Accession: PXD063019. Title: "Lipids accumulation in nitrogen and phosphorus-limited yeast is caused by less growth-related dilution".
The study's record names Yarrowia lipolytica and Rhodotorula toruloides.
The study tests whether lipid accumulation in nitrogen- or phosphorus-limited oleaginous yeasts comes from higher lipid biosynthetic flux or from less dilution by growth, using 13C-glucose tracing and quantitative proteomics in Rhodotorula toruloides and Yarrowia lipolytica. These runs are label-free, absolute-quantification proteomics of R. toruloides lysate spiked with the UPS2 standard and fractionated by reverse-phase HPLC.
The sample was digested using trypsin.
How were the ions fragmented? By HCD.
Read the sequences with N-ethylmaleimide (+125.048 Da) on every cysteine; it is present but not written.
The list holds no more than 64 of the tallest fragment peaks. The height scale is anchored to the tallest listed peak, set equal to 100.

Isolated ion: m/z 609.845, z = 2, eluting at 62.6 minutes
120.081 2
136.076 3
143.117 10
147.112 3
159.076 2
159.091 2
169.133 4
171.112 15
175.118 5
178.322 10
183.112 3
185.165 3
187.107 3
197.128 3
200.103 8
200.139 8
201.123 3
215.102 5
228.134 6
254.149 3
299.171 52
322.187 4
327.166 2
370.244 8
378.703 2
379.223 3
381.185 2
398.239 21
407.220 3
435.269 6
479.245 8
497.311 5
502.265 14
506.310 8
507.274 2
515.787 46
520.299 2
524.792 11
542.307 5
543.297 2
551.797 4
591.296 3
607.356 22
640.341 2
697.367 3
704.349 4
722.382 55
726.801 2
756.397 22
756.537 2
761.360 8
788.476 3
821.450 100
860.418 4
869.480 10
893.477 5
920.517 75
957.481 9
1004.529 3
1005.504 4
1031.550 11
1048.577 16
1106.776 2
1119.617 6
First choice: VAQVVDTALFR (prob. 0.99)
Modifications: none | Formula: C55H91N15O16 | Calculated mass: 1217.6768 Da | Backbone bonds with an ion: 10 of 10 | Neutral mass: 1217.675 Da | Residues whose order the peaks leave open: none
Assigned peaks:
* 175.12 = y1
* 322.19 = y2
* 435.27 = y3
* 506.31 = y4
* 607.36 = y5
* 722.38 = y6
* 821.45 = y7
* 920.52 = y8
* 1048.58 = y9
* 524.79 = y9²⁺
* 1119.62 = y10
* 171.11 = b2
* 299.17 = b3
* 398.24 = b4
* 497.31 = b5
* 1031.55 = y9-NH3
* 515.79 = y9-H2O²⁺
* 551.80 = y10-NH3²⁺
* 143.12 = a2
* 370.24 = a4
* 187.11 = int. VD-CO
* 200.10 = int. AQ
* 200.14 = int. QV-CO
* 215.10 = int. VD
* 228.13 = int. QV
* 120.08 = immonium F
Another precursor seems to contribute: RTGNIVDIPVGPDM[Oxidation]LGR (3+), giving b5 542.31, b7 756.40, y7 761.36, b8 869.48, y9 957.48